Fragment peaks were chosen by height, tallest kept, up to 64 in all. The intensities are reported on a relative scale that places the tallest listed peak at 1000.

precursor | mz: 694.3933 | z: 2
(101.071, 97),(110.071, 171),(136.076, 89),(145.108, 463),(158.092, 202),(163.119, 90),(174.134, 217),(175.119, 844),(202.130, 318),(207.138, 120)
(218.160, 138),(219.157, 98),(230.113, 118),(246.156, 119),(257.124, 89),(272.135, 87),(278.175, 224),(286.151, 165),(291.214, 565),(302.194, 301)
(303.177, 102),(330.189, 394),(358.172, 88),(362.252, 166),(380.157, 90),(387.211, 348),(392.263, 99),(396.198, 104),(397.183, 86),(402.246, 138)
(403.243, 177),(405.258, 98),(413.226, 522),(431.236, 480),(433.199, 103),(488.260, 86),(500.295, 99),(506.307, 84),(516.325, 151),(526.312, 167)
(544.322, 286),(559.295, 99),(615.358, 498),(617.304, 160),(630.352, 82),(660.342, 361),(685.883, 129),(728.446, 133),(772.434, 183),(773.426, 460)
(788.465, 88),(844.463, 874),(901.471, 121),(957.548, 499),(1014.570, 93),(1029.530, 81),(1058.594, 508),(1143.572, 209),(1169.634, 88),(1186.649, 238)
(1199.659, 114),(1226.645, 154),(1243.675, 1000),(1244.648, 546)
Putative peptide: [iTRAQ4plex]-GQTLALTQQQR 0.99
Calculated monoisotopic mass: 1386.7701 Da
Explained intensity: 60%
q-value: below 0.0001
Source protein: Calcium-transporting ATPase type 2C member 1 (Atp2c1, Q80XR2)
Residues: 496-506
Marked peaks:
(101.071, 97) [immonium Q],(110.071, 171) [none],(136.076, 89) [none],(145.108, 463) [whole tag],(158.092, 202) [y1-NH3],(163.119, 90) [none],(174.134, 217) [a1],(175.119, 844) [y1],(202.130, 318) [b1],(207.138, 120) [none]
(218.160, 138) [none],(219.157, 98) [none],(230.113, 118) [QT internal],(246.156, 119) [none],(257.124, 89) [QQ internal],(272.135, 87) [none],(278.175, 224) [none],(286.151, 165) [y2-NH3],(291.214, 565) [none],(302.194, 301) [a2]
(303.177, 102) [y2],(330.189, 394) [b2],(358.172, 88) [TQQ internal],(362.252, 166) [none],(380.157, 90) [none],(387.211, 348) [none],(392.263, 99) [none],(396.198, 104) [none],(397.183, 86) [none],(402.246, 138) [none]
(403.243, 177) [a3],(405.258, 98) [none],(413.226, 522) [b3-H2O],(431.236, 480) [b3],(433.199, 103) [none],(488.260, 86) [none],(500.295, 99) [none],(506.307, 84) [none],(516.325, 151) [a4],(526.312, 167) [b4-H2O]
(544.322, 286) [b4],(559.295, 99) [y4],(615.358, 498) [b5],(617.304, 160) [none],(630.352, 82) [none],(660.342, 361) [y5],(685.883, 129) [prec-NH3^2],(728.446, 133) [b6],(772.434, 183) [none],(773.426, 460) [y6]
(788.465, 88) [none],(844.463, 874) [y7],(901.471, 121) [none],(957.548, 499) [b8],(1014.570, 93) [none],(1029.530, 81) [none],(1058.594, 508) [y9],(1143.572, 209) [none],(1169.634, 88) [y10-NH3],(1186.649, 238) [y10]
(1199.659, 114) [none],(1226.645, 154) [none],(1243.675, 1000) [none],(1244.648, 546) [none]

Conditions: Organism(s): Mus musculus. The sample: material: sperm; itraq mix: Cmtm4 knockout and wild type. The digest was prepared with trypsin. Instrument for these spectra: Q Exactive.